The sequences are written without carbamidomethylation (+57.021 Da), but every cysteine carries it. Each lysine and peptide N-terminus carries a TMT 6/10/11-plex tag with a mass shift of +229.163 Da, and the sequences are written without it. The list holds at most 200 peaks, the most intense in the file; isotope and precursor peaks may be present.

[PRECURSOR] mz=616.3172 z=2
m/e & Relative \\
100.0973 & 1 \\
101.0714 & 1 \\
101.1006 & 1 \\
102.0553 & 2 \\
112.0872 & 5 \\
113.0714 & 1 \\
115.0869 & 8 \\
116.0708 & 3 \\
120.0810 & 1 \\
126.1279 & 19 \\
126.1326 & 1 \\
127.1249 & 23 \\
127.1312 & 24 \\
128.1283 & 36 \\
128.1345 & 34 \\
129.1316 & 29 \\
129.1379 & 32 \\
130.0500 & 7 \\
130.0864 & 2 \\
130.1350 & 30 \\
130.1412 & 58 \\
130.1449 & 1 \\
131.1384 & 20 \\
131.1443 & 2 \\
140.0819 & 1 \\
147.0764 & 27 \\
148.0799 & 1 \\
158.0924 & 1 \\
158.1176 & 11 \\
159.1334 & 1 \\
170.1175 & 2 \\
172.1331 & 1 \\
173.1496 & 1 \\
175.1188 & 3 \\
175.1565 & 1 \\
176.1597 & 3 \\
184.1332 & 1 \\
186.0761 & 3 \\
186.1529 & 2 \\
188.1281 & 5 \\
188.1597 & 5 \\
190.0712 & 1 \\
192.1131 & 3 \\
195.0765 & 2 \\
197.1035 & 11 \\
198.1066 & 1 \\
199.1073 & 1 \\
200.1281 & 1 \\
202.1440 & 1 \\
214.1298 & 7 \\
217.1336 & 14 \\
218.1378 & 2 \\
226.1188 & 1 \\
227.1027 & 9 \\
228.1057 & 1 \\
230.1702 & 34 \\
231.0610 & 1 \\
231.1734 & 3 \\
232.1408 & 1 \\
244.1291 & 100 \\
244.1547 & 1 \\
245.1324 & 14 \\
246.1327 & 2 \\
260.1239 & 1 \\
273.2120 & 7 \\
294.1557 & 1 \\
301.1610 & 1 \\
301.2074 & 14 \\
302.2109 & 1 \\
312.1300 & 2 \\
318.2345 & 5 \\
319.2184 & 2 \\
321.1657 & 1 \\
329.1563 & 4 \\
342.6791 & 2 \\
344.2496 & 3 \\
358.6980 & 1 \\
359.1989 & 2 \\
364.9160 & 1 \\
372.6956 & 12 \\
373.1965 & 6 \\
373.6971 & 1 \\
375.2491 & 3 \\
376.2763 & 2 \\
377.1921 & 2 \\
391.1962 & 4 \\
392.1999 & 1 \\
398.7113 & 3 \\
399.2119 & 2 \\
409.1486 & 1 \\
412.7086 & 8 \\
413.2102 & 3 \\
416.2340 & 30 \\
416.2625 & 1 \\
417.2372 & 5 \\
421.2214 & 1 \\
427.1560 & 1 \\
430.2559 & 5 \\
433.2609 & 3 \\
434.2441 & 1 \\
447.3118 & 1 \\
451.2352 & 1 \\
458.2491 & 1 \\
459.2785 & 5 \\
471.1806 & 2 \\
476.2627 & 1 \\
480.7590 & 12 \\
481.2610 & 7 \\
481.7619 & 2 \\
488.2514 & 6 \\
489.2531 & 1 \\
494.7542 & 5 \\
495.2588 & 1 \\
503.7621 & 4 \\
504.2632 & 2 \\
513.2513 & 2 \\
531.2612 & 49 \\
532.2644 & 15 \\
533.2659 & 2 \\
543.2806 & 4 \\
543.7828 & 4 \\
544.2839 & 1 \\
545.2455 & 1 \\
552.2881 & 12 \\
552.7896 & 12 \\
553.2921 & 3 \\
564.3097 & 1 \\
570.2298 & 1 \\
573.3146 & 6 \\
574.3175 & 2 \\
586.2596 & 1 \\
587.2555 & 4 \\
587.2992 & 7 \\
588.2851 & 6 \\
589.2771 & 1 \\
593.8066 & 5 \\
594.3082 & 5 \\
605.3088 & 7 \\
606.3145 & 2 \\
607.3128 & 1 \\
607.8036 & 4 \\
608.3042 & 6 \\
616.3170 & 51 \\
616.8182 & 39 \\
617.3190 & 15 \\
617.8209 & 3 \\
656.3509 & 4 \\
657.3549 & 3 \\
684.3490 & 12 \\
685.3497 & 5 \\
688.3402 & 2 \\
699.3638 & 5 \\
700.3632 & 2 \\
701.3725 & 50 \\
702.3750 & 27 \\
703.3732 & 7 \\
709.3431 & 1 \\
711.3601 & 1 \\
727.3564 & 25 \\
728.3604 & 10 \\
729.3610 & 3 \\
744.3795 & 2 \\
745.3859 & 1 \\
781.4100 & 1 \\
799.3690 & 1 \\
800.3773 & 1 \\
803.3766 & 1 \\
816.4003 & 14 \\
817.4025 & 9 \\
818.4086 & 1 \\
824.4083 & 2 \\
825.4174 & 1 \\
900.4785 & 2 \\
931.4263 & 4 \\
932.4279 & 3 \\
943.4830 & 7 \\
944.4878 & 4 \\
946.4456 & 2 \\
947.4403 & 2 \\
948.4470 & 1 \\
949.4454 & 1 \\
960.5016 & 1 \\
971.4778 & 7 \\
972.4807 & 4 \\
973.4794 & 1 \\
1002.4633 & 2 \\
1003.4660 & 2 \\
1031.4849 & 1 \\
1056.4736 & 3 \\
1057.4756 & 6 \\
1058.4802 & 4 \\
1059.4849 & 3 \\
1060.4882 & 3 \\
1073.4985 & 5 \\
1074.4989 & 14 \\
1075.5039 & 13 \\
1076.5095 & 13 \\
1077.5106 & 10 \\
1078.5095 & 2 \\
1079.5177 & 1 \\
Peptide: ADDGRPFPQ
Assignment confidence: high
Modifications: only the fixed ones
Calculated monoisotopic mass: 1230.6196 Da
Matched intensity: 73%
Bonds covered: 8 of 8
Annotated peaks:
y2	244.1291
reporter ion	130.1412
p(2+)	616.3170
y6	701.3725
b3	531.2612
p(2+) iso1	616.8182
reporter ion	128.1283
tag ion	230.1702
reporter ion	128.1345
reporter ion	129.1379
b2	416.2340
reporter ion	130.1350
reporter ion	129.1316
y1	147.0764
y6 iso1	702.3750
b5-NH3	727.3564
reporter ion	127.1312
reporter ion	127.1249
reporter ion	131.1384
reporter ion	126.1279
p(2+) iso2	617.3190
b3 iso1	532.2644
y7	816.4003
b1	301.2074
y2 iso1	245.1324
b5(2+)	372.6956
y6-NH3	684.3490
b5-NH3 iso1	728.3604
y2-NH3	227.1027
y7 iso1	817.4025
b6-NH3(2+)	412.7086
b7-NH3	971.4778
y6 iso2	703.3732
a1	273.2120
internal GR	214.1298
b4	588.2851
y4	488.2514
b5(2+) iso1	373.1965
p-NH3(2+) iso1	608.3042
Imm-R-NH3	112.0872
b2 iso1	417.2372
b7(2+)	494.7542
y6-NH3 iso1	685.3497
b7-NH3 iso1	972.4807
p-NH3(2+)	607.8036
internal DGR	329.1563
y3	391.1962
y8	931.4263
b8(2+)	543.2806
b8(2+) iso1	543.7828
tag ion iso1	231.1734
y8 iso1	932.4279
b6-NH3(2+) iso1	413.2102
p(2+) iso3	617.8209
b5-NH3 iso2	729.3610
b6-NH3	824.4083
b3-H2O	513.2513
b3 iso2	533.2659
reporter ion	131.1443
b5	744.3795
y6-NH3(2+)	342.6791
y4 iso1	489.2531
b5 iso1	745.3859
b7(2+) iso1	495.2588
reporter ion	130.1449
y2-H2O	226.1188
y1 iso1	148.0799
y7-NH3	799.3690
b8(2+) iso2	544.2839
internal GRPF	458.2491
b1 iso1	302.2109
b7-NH3 iso2	973.4794
y7 iso2	818.4086
y2-NH3 iso1	228.1057
Imm-Q	101.0714
b6(2+)	421.2214
b6-NH3 iso1	825.4174
y7-NH3 iso1	800.3773
Imm-F	120.0810
b5(2+) iso2	373.6971
internal DD	231.0610
y3 iso1	392.1999
reporter ion	126.1326

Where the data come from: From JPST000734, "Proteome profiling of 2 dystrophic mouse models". Sample origin: Mus musculus. Experimental condition: strain: C57BL/6 background; material: tibialis anterior muscle; health: mixed: healthy and Duchenne muscular dystrophy models; time: 16 weeks of age; multiplexed genotypes: wild type, mdx, mdx52 (3 mice each); fraction: IEF fraction 16. Digest: trypsin. Instrument: Q Exactive; fragmentation: HCD.